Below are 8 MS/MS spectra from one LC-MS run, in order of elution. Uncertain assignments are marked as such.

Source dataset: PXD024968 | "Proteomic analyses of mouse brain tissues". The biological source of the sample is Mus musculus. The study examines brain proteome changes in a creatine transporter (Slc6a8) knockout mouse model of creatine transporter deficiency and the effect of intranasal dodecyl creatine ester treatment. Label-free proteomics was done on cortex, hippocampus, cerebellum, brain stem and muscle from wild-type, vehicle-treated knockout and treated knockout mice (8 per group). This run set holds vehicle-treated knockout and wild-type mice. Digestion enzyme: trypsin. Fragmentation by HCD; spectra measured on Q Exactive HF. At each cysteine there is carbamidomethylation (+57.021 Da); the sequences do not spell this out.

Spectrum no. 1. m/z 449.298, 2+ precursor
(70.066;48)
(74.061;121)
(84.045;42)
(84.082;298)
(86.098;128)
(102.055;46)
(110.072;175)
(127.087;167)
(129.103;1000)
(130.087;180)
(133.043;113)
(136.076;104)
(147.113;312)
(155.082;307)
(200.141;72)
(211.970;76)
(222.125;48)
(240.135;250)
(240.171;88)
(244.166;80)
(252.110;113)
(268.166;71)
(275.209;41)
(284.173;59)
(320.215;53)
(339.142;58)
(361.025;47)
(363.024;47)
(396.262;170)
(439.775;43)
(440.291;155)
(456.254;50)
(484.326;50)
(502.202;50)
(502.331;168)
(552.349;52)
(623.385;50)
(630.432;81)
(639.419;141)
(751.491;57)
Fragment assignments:
  147.113 y1
  275.209 y2
  502.331 y5
  630.432 y6
  155.082 b2
  268.166 b3
  396.262 b4
  552.349 b6
  623.385 b7
  751.491 b8
  129.103 y1-H2O
  130.087 y1-NH3
  127.087 a2
  240.171 a3
  440.291 precursor-H2O^2+
  70.066 imm P
  84.082 imm K-NH3
  86.098 imm L/I
Peptide candidates: {"GPIKGVAKK": "secure, 99%"}
Elemental formula: C41H76N12O10
Explained intensity: 65%
Bonds covered: 6 of 8
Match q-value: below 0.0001

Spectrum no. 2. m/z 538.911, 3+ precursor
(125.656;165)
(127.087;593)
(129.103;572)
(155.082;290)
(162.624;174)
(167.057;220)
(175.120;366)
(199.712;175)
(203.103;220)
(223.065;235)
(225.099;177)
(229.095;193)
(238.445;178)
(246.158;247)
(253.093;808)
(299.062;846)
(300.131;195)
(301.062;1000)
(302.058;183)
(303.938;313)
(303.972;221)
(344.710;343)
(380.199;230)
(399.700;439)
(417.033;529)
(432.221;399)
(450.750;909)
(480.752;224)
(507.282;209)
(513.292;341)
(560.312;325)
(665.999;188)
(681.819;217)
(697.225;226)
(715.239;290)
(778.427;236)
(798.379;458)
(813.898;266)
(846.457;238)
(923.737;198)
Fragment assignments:
  175.120 y1
  246.158 y2
  432.221 y4
  560.312 y5
  344.710 y6^2+
  450.750 y8^2+
  681.819 y12^2+
  253.093 b2
  715.239 b6
  697.225 b6-H2O
  225.099 a2
Peptide candidates: {"DHSMEDPDKKGEAR": "secure, 99%"}
Elemental formula: C64H103N21O26S
Explained intensity: 32%
Bonds covered: 7 of 13
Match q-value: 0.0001

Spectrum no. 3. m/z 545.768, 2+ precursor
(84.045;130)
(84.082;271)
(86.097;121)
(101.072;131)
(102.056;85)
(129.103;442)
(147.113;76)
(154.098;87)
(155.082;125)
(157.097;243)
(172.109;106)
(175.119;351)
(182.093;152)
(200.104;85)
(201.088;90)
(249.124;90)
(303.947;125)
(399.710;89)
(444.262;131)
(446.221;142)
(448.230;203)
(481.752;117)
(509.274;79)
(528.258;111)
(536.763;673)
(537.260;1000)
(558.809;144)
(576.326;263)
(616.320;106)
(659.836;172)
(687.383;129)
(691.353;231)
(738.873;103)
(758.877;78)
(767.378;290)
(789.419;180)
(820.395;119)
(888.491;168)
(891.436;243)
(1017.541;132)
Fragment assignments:
  175.119 y1
  448.230 y3
  576.326 y4
  691.353 y5
  820.395 y6
  891.436 y7
  446.221 y7^2+
  200.104 b2
  182.093 b2-H2O
  101.072 a1
  172.109 a2
  536.763 precursor-H2O^2+
  537.260 precursor-NH3^2+
  201.088 int. AE
  84.045 imm E-H2O
  84.082 imm K-NH3
  102.056 imm E
Peptide candidates: {"QAAEDKSWR": "secure, 99%"}
Elemental formula: C46H71N15O16
Explained intensity: 56%
Bonds covered: 6 of 8
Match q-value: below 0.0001

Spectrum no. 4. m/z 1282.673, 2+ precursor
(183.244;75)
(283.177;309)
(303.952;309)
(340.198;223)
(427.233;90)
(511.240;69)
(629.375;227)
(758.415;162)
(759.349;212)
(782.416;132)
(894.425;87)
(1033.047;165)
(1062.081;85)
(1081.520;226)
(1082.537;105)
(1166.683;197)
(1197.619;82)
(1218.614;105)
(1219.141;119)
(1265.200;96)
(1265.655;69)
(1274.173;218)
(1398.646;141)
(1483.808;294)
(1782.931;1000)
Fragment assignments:
  629.375 y6
  758.415 y7
  1166.683 y11
  1483.808 y14
  1782.931 y17
  1033.047 y20^2+
  1197.619 y24^2+
  782.416 b9
  1081.520 b12
  1398.646 b15
  1274.173 precursor-NH3^2+
  283.177 int. PGK
  340.198 int. GPGK
Peptide candidates: {"AVNASGPGKPSDTSEPVLVEARPGTK": "probable, 90%"}
Elemental formula: C109H182N32O39
Explained intensity: 70%
Bonds covered: 7 of 25
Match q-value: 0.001

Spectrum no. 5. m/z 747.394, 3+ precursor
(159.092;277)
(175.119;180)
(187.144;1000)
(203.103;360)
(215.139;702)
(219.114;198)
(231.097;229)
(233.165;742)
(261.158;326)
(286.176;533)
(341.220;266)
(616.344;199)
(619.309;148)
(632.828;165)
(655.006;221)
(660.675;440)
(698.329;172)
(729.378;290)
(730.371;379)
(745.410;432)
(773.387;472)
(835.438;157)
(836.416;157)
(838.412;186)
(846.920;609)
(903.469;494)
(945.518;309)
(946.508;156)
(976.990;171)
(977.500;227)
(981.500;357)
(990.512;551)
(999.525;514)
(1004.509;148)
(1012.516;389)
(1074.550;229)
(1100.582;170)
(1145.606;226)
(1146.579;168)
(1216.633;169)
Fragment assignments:
  981.500 y8
  990.512 y17^2+
  660.675 y17^3+
  261.158 b2
  835.438 b7
  233.165 a2
Peptide candidates: {"FLPTGYRLPVDTPHFNHTK": "uncertain, 60%"}

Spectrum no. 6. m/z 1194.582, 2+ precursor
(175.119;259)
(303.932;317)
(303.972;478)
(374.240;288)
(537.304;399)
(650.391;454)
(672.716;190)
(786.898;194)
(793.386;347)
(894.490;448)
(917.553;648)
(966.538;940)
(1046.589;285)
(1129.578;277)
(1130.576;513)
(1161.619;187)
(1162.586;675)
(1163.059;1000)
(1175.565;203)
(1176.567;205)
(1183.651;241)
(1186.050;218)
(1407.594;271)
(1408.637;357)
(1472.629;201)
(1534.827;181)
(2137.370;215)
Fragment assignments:
  374.240 y3
  537.304 y4
  650.391 y5
  917.553 y8
  1046.589 y9
  1183.651 y10
  1534.827 y13
  1186.050 precursor-NH3^2+
Peptide candidates: {"IEDM[+15.9949]AMM[+15.9949]THLHEPAVLYNLK": "uncertain, 45%", "IEDM[+15.9949]AM[+15.9949]MTHLHEPAVLYNLK": "outside chance, 30%", "IEDMAM[+15.9949]M[+15.9949]THLHEPAVLYNLK": "outside chance, 10%"}
Positional isomers that this scan does not fully resolve.

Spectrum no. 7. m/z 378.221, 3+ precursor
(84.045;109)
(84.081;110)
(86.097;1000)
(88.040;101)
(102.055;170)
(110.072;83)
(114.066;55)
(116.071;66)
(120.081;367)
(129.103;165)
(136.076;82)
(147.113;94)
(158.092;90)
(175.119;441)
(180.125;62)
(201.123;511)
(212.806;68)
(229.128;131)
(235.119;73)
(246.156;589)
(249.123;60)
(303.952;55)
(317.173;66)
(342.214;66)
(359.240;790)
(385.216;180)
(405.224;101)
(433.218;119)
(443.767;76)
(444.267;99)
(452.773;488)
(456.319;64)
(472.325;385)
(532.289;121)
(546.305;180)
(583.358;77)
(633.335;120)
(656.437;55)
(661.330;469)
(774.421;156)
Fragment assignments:
  175.119 y1
  246.156 y2
  359.240 y3
  180.125 y3^2+
  472.325 y4
  452.773 y7^2+
  385.216 b3
  532.289 b4
  661.330 b5
  774.421 b6
  158.092 y1-NH3
  229.128 y2-NH3
  342.214 y3-NH3
  583.358 y5-H2O
  443.767 y7-H2O^2+
  88.040 a1
  201.123 a2
  633.335 a5
  433.218 int. RFE
  546.305 int. IRFE
  84.045 imm E-H2O
  86.097 imm L/I
  102.055 imm E
  120.081 imm F
Peptide candidates: {"DIRFELLAR": "secure, 99%"}
Elemental formula: C51H85N15O14
Explained intensity: 84%
Bonds covered: 7 of 8
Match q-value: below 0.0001

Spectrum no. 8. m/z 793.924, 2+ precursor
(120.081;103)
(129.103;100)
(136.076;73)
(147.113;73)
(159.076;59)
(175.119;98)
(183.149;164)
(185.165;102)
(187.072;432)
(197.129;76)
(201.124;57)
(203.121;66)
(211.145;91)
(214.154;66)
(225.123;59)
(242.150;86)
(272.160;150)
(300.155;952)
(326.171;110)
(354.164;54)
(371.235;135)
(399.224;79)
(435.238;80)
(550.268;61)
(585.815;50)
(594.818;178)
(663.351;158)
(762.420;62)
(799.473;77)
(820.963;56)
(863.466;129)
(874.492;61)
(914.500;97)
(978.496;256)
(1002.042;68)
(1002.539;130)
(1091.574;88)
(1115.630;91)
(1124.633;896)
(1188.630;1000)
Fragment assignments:
  175.119 y1
  435.238 y3
  550.268 y4
  663.351 y5
  762.420 y6
  863.466 y7
  978.496 y8
  1091.574 y9
  1188.630 y10
  594.818 y10^2+
  187.072 b2
  300.155 b3
  399.224 b4
  799.473 y7-CH4SO
  914.500 y8-CH4SO
  1124.633 y10-CH4SO
  585.815 y10-H2O^2+
  159.076 a2
  272.160 a3
  183.149 int. PL-CO
  197.129 int. VP
  201.124 int. TV
  211.145 int. PL
  326.171 int. PLD
Peptide candidates: {"GELVPLDTVLDM[+15.9949]LR": "secure, 99%"}
Elemental formula: C69H119N17O23S
Explained intensity: 80%
Bonds covered: 11 of 13
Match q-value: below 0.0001